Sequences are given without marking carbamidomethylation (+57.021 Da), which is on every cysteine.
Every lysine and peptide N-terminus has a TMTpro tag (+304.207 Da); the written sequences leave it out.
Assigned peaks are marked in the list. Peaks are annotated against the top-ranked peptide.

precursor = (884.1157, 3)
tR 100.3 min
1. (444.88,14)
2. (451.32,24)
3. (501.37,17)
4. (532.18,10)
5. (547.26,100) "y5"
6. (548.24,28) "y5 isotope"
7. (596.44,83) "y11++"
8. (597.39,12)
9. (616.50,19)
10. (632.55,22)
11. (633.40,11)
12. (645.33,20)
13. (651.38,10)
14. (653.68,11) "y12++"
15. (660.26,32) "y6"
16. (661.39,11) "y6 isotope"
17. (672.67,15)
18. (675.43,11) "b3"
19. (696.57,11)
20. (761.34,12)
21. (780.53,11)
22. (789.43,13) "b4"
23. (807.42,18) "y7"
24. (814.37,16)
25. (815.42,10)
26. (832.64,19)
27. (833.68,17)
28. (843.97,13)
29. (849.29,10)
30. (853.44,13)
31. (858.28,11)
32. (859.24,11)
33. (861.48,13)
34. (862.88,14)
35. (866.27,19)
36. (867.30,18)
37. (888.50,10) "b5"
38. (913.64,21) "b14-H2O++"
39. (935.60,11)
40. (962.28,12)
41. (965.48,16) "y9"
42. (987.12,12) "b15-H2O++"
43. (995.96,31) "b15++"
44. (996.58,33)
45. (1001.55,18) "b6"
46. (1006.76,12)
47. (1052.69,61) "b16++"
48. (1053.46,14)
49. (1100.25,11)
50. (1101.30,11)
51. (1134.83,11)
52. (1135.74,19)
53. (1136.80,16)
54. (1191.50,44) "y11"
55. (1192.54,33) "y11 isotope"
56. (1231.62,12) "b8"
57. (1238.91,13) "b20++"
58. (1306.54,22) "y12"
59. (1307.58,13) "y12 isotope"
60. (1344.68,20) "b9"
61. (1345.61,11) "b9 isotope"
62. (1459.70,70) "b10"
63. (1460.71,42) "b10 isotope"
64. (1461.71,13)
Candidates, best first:
* QLENVLDDLDPESAM[Oxidation]LPAGFR - 99%
Theoretical neutral mass: 2649.3281 Da; Bond coverage: 12 of 20; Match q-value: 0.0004; Protein's organism: Homo sapiens; Measured neutral mass: 2649.325 Da; Order taken from the database: Q1-E3, P11-E12, S13-A14, P17-F20

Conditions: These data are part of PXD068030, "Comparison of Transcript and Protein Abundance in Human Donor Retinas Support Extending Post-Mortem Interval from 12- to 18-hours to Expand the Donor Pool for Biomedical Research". Sample from Homo sapiens. Experimental condition: material: retina (macular punch inferior to fovea); mixed in multiplex: post-mortem interval 12 h and 18 h, 7 donors; fraction: high pH fraction 24% acetonitrile. Digestion protease: trypsin. Instrument: Orbitrap Eclipse, CID. Expect fragment mass errors of up to 0.5 m/z.